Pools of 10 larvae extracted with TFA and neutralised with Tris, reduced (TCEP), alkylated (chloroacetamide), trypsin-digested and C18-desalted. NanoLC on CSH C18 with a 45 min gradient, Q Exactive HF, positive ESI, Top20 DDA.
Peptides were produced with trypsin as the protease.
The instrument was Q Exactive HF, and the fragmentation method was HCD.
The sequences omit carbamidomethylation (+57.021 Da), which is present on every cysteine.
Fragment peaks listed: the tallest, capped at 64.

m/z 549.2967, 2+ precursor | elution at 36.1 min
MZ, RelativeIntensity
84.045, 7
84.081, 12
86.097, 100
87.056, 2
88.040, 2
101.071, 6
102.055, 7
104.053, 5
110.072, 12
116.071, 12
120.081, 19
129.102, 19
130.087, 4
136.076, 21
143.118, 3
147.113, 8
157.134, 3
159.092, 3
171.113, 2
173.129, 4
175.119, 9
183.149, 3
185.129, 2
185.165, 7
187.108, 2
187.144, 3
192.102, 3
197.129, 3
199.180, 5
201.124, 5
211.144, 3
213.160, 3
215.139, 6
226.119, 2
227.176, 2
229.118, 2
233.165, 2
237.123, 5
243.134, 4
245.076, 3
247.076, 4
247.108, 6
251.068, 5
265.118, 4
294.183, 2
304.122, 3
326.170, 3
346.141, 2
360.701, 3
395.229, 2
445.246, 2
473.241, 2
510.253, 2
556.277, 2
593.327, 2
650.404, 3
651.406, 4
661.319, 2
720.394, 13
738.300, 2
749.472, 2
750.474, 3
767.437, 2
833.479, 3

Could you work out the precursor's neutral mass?
Mass (neutral) 1096.579 Da, computed as (m/z − 1.00728) × 2.

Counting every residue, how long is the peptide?
It has 9 residues.

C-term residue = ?
It is lysine (K).

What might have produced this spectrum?
- YTIPLDFTK, 98%

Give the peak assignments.
84.081 K-NH3 immonium, 86.097 L/I immonium, 88.040 D immonium, 120.081 F immonium, 129.102 y1-H2O, 130.087 y1-NH3, 136.076 Y immonium, 147.113 y1, 183.149 IP-CO internal, 187.144 TI-CO internal, 197.129 TI-H2O internal, 201.124 LD-CO internal, 211.144 IP internal, 215.139 TI internal, 229.118 LD internal, 237.123 a2, 247.108 b2-H2O, 265.118 b2, 326.170 PLD internal, 360.701 y6++, 395.229 y3, 473.241 PLDF internal, 510.253 y4, 720.394 y6, 833.479 y7

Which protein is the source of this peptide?
Aminopeptidase (pdam_00010511, A0A3M6V5C9, Pocillopora damicornis), residues 682 to 690; the same sequence is also encoded elsewhere (other genes: 1).

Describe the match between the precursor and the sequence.
By calculation the m/z is 549.2975, which means an error of -1.5 ppm.

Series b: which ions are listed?
b2.

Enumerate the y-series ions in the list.
y1, y3, y4, y6 and y7.